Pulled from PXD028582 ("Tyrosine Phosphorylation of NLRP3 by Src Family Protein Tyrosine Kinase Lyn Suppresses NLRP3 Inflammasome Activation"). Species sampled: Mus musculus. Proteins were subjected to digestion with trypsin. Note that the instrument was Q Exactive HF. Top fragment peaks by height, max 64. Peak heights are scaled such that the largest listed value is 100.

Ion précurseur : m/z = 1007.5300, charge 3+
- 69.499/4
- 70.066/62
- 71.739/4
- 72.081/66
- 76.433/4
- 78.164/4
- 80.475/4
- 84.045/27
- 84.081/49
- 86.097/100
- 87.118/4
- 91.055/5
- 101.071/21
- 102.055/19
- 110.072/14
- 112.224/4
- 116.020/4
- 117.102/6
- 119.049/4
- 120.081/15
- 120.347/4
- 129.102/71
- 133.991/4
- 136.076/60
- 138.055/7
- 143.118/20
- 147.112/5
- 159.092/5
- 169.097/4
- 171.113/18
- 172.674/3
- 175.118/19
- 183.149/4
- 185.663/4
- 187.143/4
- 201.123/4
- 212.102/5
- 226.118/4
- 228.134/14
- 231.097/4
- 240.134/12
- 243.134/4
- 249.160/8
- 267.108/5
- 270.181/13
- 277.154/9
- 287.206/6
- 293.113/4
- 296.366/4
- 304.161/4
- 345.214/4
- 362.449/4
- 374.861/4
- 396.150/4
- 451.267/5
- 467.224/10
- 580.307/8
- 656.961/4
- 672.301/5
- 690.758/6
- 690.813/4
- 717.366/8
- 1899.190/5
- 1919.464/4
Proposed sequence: GLVQPTRLLLEYLEEKYEEHLYER 90%
Modified residues: none
Elemental formula: C138H214N34O42
Theoretical neutral mass: 3019.5655 Da
Share of listed intensity explained: 69%
Backbone bonds with an ion: 7 of 23
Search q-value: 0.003
Observed mass: 3019.568 Da
Residues whose order the peaks leave open: G1-L2, Q4-E19
Marked peaks: 70.066 [immonium P] | 72.081 [immonium V] | 84.045 [immonium E-H2O] | 84.081 [immonium K-NH3] | 86.097 [immonium L/I] | 101.071 [immonium Q] | 102.055 [immonium E] | 110.072 [immonium H] | 136.076 [immonium Y] | 143.118 [a2] | 171.113 [b2] | 175.118 [y1] | 226.118 [int(QP)] | 228.134 [int(VQ)] | 243.134 [int(LE)] | 249.160 [int(YL-CO)] | 267.108 [int(EH)] | 270.181 [b3] | 277.154 [int(YL)] | 293.113 [int(EY)] | 304.161 [y2] | 396.150 [int(EEH)] | 467.224 [y3] | 580.307 [y4] | 717.366 [y5]